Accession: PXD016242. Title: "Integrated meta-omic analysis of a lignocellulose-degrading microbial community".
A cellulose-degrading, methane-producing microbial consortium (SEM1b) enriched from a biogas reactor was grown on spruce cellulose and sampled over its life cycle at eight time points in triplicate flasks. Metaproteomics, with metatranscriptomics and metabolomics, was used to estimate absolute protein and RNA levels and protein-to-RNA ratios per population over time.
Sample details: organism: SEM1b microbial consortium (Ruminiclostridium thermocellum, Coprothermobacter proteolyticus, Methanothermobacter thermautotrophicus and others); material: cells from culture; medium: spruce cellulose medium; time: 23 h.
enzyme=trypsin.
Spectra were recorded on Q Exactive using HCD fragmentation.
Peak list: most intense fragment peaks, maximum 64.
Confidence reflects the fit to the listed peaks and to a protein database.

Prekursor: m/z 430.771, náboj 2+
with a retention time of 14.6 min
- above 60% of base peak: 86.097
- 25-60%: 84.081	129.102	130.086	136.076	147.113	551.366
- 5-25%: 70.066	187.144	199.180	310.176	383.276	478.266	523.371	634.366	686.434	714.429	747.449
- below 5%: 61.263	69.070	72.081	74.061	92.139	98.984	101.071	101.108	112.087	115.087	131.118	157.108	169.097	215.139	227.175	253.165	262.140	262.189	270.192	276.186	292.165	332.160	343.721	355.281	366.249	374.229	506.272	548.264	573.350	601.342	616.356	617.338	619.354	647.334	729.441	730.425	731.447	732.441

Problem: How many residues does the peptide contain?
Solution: The peptide is 7 residues long.

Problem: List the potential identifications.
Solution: IIRPAYK (prob. 99%)

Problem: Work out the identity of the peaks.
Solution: 147.113 -> y1; 310.176 -> y2; 478.266 -> y4; 634.366 -> y5; 747.449 -> y6; 374.229 -> y6²⁺; 227.175 -> b2; 383.276 -> b3; 551.366 -> b5; 276.186 -> b5²⁺; 714.429 -> b6; 129.102 -> y1-H2O; 130.086 -> y1-NH3; 292.165 -> y2-H2O; 617.338 -> y5-NH3; 730.425 -> y6-NH3; 366.249 -> b3-NH3; 199.180 -> a2; 355.281 -> a3; 523.371 -> a5; 686.434 -> a6; 169.097 -> PA internal; 270.192 -> IR internal; 332.160 -> PAY internal; 70.066 -> immonium P; 84.081 -> immonium K-NH3; 86.097 -> immonium L/I; 101.108 -> immonium K; 112.087 -> immonium R-NH3; 136.076 -> immonium Y

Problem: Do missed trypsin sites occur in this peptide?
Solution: The peptide contains none.

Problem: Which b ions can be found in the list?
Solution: b2, b3, b5 and b6.

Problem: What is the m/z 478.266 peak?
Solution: The signal at m/z 478.266 corresponds to y4, namely the last 4 residues (PAYK), charge 1+.